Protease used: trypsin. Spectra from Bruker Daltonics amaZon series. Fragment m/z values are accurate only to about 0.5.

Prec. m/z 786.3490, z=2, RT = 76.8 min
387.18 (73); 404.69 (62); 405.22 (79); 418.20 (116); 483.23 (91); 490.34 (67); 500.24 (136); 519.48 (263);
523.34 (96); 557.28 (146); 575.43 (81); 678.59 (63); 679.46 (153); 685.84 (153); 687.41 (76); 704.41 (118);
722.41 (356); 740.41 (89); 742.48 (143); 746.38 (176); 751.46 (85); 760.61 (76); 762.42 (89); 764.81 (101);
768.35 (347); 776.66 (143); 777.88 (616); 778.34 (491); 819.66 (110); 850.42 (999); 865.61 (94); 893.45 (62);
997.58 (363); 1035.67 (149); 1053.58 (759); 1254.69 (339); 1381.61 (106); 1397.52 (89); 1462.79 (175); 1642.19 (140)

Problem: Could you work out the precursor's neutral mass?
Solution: Subtract 1.00728 from the m/z and multiply the result by 2: 1570.683 Da.

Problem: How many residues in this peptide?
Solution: 14 residues long.

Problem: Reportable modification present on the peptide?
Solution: Yes, the peptide bears carbamidomethylation on C10.

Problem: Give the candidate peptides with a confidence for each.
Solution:
#1 AMDSLGFGNC(+57.02)TNER (confidence 99%)

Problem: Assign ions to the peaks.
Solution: b4-18 387.18 | b4 405.22 | y3 418.20 | a5 490.34 | b5-18 500.24 | y4 519.48 | b6-18 557.28 | b6 575.43 | y5 679.46 | b7-18 704.41 | b7 722.41 | y7 850.42 | b9 893.45 | y8 997.58 | b10-18 1035.67 | b10 1053.58 | y11 1254.69

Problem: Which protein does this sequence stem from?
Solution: Succinate dehydrogenase and fumarate reductase iron-sulfur protein (sdhB, A0A975B7D5), residues 210 to 223.

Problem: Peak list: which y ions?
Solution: y3, y4, y5, y7, y8 and y11.